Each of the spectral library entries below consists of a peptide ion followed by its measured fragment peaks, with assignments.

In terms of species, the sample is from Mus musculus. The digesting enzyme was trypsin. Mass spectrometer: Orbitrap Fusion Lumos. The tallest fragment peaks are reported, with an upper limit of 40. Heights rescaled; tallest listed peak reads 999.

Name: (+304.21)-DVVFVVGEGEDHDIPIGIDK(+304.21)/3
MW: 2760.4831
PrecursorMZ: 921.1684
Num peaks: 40
110.071 348 imm H
120.081 122 imm F
148.858 93
148.860 96
148.879 90
183.149 103 int. IP-28
211.144 87 int. IP
225.098 89 int. DH-28
230.170 267
253.093 350 int. DH
305.214 244 cleaved tag
323.225 97
368.120 206 int. DHD
420.241 647 b1
451.320 607 y1
491.315 82 a2
519.310 455 b2
554.184 240
566.347 286 y2
590.383 104 a3
597.226 89
618.378 750 b3
679.431 82 y3
722.239 84
736.451 589 y4
740.247 321
765.446 999 b4
836.517 80 a5
839.315 165
849.534 94 y5
864.514 742 b5
946.587 741 y6
963.582 128 b6
964.585 200
1021.609 93
1085.449 94
1450.734 131 b11
1546.698 122
1588.799 135
1702.821 722 b13
Confidence: firm, 99%

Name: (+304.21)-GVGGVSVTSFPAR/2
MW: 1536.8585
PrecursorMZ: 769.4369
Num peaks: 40
110.071 16
120.080 16 imm F
136.075 11
155.081 19
158.092 11 y1-17
169.097 15
175.119 49 y1
229.129 10 y2-17
230.170 42
304.106 78
305.214 25 cleaved tag
321.113 11
322.116 62
326.182 51 y3-17
343.208 31 y3
362.235 28 b1
372.222 15
382.208 10
403.155 139
404.158 999
422.169 16
451.320 16
461.304 12 b2
490.277 14 y4
575.347 22 b4
577.309 11 y5
646.420 12 a5
674.415 26 b5
678.356 10 y6
743.437 12 b6-18
761.448 26 b6
864.457 13 y8
954.483 13
955.484 20
1077.568 23 y11
1308.702 23
1359.716 13
1362.720 44
1365.728 22
1381.742 388
Confidence: firm, 99%

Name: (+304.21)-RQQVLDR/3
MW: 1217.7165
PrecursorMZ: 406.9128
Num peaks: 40
110.071 135
112.087 111 imm R-17
115.086 86
116.070 107
158.092 168 y1-17
175.119 999 y1
207.643 126
221.640 111
230.170 242
273.119 173 y2-17
290.146 144 y2
305.214 270 cleaved tag
362.237 104
386.203 76 y3-17
403.230 302 y3
442.273 147
444.289 220
451.320 186
502.298 210 y4
508.341 140
538.352 92
572.347 95 b2-17
584.388 81
613.330 132 y5-17
630.357 138 y5
653.417 131
654.417 167
655.424 188
656.426 337
657.430 374
658.431 687
717.432 125 b3
740.405 84 y6-18
741.389 154 y6-17
758.414 297 y6
788.506 148
889.490 155
897.488 123
1045.577 266
1062.602 705
Confidence: firm, 99%